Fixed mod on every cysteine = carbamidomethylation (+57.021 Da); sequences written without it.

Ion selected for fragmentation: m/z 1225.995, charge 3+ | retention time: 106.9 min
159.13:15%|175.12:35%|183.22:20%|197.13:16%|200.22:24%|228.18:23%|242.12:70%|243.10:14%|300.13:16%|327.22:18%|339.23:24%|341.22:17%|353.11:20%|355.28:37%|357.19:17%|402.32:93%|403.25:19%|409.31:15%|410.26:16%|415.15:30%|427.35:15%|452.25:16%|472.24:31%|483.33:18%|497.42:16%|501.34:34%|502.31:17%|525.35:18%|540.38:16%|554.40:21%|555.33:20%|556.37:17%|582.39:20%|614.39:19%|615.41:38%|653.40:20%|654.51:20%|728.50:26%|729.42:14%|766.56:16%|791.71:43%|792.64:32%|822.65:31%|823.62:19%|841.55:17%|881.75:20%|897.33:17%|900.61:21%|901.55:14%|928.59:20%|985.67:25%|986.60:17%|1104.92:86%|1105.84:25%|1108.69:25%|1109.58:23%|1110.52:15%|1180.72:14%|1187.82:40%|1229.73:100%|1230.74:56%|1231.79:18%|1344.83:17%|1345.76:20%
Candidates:
  GALLQVALGERPSLEQVLTGPSDDPFGSLNLVGGLR | very strong
Chemical formula: C162H267N45O52 | Bonds covered: 19 of 35 | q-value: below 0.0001 | Source protein: Uncharacterized oxidoreductase MSMEG_1603/MSMEI_1564 (MSMEG_1603, A0QSU4) | Residues: 317-352 | Organism: Mycolicibacterium smegmatis
Explained peaks:
- 175.12: y1
- 402.32: y4
- 501.34: y5
- 614.39: y6
- 728.50: y7
- 841.55: y8
- 928.59: y9
- 985.67: y10
- 1229.73: y12
- 615.41: y12++
- 1344.83: y13
- 822.65: y16++
- 242.12: b3
- 355.28: b4
- 483.33: b5
- 582.39: b6
- 653.40: b7
- 766.56: b8
- 1108.69: b11
- 881.75: b17++
- 1187.82: b12-H2O
- 554.40: a6
- 403.25: y4 M+1
- 729.42: y7 M+1
- 986.60: y10 M+1
- 1230.74: y12 M+1

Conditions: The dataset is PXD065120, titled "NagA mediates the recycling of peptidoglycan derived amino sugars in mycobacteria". The biological material was derived from Mycolicibacterium smegmatis. Cells grown in 7H9 to OD600 0.8, lysed by lysozyme, bead-beating and sonication; proteins run briefly on SDS-PAGE, in-gel trypsin digestion; nanoLC on Orbitrap Fusion, HCD, label-free. The sample: material: whole cells; medium: Middlebrook 7H9; time: mid-exponential phase (OD600 0.8); genotype: wild type. The proteins underwent trypsin digestion. Spectra were acquired on Orbitrap Fusion. Expect fragment mass errors of up to 0.5 m/z.